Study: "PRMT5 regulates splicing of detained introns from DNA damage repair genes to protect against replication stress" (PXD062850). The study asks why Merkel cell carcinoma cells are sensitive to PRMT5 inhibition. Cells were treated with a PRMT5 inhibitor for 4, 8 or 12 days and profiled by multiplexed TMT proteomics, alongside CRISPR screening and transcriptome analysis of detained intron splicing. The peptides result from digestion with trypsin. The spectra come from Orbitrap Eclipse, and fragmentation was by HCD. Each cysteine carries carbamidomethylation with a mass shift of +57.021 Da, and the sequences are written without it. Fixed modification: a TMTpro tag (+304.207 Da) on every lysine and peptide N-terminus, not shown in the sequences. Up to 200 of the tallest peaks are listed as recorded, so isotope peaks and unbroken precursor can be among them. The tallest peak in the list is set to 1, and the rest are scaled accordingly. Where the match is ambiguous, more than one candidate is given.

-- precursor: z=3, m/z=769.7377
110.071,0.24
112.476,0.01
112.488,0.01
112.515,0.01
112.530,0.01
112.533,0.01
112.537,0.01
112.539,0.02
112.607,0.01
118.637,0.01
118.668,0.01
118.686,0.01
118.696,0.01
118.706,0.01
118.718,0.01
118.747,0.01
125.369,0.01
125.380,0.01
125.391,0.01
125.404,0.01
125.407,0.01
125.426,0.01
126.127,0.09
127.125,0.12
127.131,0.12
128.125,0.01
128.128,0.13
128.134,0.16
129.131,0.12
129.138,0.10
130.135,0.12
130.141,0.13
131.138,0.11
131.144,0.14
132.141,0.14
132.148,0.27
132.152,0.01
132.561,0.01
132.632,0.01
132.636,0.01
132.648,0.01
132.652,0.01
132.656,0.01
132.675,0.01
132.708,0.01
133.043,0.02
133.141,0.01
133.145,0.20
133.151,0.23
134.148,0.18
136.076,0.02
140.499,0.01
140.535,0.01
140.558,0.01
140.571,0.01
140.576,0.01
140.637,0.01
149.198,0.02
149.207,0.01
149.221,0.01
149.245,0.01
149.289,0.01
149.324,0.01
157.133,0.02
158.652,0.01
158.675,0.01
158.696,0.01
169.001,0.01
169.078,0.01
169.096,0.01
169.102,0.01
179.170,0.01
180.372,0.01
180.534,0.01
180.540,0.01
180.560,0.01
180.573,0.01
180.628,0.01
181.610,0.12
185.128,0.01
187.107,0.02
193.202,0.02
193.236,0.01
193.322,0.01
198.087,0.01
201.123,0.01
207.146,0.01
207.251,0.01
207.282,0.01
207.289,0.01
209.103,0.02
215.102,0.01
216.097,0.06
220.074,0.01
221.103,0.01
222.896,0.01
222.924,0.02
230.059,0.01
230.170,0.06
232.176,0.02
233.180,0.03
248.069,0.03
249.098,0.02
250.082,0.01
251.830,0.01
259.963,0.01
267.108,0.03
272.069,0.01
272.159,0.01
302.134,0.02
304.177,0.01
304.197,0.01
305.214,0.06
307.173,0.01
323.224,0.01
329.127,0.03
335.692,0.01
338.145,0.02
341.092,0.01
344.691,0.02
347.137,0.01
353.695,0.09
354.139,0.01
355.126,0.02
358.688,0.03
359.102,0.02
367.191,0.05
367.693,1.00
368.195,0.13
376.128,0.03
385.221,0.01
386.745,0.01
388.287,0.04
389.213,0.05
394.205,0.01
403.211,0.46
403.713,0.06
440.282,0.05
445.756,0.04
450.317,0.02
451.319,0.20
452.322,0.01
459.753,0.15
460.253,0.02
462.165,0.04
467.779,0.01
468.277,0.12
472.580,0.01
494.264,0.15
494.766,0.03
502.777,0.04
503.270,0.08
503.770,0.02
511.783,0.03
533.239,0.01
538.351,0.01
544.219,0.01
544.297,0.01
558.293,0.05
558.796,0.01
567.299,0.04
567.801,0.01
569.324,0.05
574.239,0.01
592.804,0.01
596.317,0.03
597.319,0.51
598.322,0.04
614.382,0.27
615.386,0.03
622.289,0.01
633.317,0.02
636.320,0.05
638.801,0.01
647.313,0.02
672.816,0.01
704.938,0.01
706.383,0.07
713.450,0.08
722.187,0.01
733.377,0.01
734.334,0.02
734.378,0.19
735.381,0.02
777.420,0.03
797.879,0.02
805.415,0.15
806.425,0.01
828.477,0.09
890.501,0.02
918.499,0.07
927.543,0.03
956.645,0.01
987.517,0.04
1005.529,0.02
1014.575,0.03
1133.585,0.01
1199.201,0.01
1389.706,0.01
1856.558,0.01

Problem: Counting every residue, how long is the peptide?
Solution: Number of residues: 14.

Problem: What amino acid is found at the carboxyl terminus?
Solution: Lysine, i.e. K.

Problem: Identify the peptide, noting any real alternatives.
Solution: YEHALSQCSVDVYK [very high]

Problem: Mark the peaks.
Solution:
451.32: y1+
614.38: y2+
713.45: y3+
828.48: y4+
927.54: y5+
1014.58: y6+
1389.71: y9+
468.28: b1+
597.32: b2+
734.38: b3+
367.69: b3++
805.42: b4+
403.21: b4++
918.50: b5+
459.75: b5++
1005.53: b6+
503.27: b6++
1133.59: b7+
567.30: b7++
647.31: b8++
797.88: b11++
358.69: b3-H2O++
394.21: b4-H2O++
987.52: b6-H2O+
494.26: b6-H2O++
558.29: b7-H2O++
638.80: b8-NH3++
440.28: a1+
569.32: a2+
706.38: a3+
777.42: a4+
890.50: a5+
157.13: int. AL-CO
169.10: int. SV-H2O
185.13: int. AL
187.11: int. SV
198.09: int. SQ-H2O
201.12: int. LS
209.10: int. HA
215.10: int. VD
216.10: int. SQ
220.07: int. CS-CO
230.06: int. CS-H2O
248.07: int. CS
249.10: int. EH-H2O
267.11: int. EH
272.16: int. ALS
302.13: int. SVD
329.13: int. CSV-H2O
338.15: int. EHA
347.14: int. CSV
376.13: int. SQC
462.17: int. CSVD
110.07: immonium H
133.04: immonium C(cam)
136.08: immonium Y
305.21: cleaved tag
126.13: reporter ion
127.13: reporter ion
127.13: reporter ion
128.13: reporter ion
128.13: reporter ion
128.13: reporter ion
129.13: reporter ion
129.14: reporter ion
130.14: reporter ion
130.14: reporter ion
131.14: reporter ion
131.14: reporter ion
132.14: reporter ion
132.15: reporter ion
132.15: reporter ion
133.14: reporter ion
133.15: reporter ion
133.15: reporter ion
134.15: reporter ion
368.20: b3++ isotope
403.71: b4++ isotope
452.32: y1+ isotope
460.25: b5++ isotope
494.77: b6-H2O++ isotope
503.77: b6++ isotope
558.80: b7-H2O++ isotope
567.80: b7++ isotope
598.32: b2+ isotope
615.39: y2+ isotope
735.38: b3+ isotope
806.43: b4+ isotope

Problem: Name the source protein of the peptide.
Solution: Dynactin subunit 1 (DCTN1, Q14203), residues 670 to 683.

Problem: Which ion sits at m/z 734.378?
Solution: Identity of m/z 734.378: b3+ - the first 3 residues (YEH), charge 1+.